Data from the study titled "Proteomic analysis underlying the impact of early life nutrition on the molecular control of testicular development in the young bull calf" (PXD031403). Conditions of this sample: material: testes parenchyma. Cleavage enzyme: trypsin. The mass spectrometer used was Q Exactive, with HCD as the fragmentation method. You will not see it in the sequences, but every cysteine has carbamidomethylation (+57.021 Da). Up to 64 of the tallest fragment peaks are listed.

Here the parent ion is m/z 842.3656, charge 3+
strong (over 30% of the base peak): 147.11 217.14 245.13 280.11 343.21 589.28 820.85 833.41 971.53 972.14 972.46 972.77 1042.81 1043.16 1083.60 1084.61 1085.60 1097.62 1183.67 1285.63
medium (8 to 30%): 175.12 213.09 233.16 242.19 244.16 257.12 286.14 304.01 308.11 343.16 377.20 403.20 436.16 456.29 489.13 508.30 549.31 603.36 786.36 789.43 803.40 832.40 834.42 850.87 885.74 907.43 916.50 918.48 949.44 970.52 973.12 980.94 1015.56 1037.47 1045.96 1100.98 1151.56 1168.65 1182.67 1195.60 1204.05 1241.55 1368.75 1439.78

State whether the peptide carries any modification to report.
Yes (oxidation on M5).

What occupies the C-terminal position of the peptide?
Arginine (R).

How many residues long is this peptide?
19 residues.

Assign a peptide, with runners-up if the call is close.
1. CFQEM(+15.99)LEEEEEHEWFIPAR (confidence 0.99)

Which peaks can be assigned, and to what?
- a2, 280.11
- y3, 343.21
- y14++, 907.43
- b3, 436.16
- y6, 789.43
- b2, 308.11
- y17-NH3++, 1100.98
- y7, 918.48
- y5, 603.36
- y1, 175.12
- y13++, 850.87
- y12++, 786.36
- y4, 456.29
- y15++, 980.94

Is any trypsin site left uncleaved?
No missed cleavages.

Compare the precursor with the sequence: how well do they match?
Referenced to the computed m/z of 842.3631, the error is +3.0 ppm.

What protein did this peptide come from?
Polyadenylate-binding protein-interacting protein 2 (PAIP2, Q3ZC67), residues 60 to 78.